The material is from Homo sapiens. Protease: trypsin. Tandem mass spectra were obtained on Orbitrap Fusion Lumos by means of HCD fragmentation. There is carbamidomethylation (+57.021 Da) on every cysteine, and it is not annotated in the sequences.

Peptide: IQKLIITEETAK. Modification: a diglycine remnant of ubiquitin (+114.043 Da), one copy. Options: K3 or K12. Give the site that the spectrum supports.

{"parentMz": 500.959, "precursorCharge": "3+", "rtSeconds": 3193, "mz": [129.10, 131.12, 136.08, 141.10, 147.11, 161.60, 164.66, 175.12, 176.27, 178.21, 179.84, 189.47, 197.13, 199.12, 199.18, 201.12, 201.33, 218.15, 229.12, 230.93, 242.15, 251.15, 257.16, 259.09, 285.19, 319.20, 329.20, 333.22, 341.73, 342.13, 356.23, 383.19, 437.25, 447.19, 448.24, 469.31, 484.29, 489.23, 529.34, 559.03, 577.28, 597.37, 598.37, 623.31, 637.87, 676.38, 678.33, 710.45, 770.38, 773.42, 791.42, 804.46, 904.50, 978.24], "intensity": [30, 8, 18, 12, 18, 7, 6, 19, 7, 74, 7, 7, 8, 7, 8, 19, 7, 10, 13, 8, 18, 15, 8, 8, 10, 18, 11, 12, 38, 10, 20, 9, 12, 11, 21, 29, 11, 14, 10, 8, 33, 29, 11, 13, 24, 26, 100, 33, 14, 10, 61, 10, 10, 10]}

Putting the modification on K3 matches y5 at 577.28, y6 at 678.33 and y7 at 791.42; putting it on K12 does not. The modified residue is K3: IQK(+114.04)LIITEETAK.

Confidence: firm
Marked peaks: 129.10: y1-H2O; 147.11: y1; 201.12: y2-NH3; 218.15: y2; 242.15: b2; 259.09: EE internal; 319.20: y3; 356.23: K(+114.04)L internal; 448.24: y4; 469.31: K(+114.04)LI internal; 484.29: b3; 577.28: y5; 597.37: b4; 678.33: y6; 710.45: b5; 791.42: y7; 904.50: y8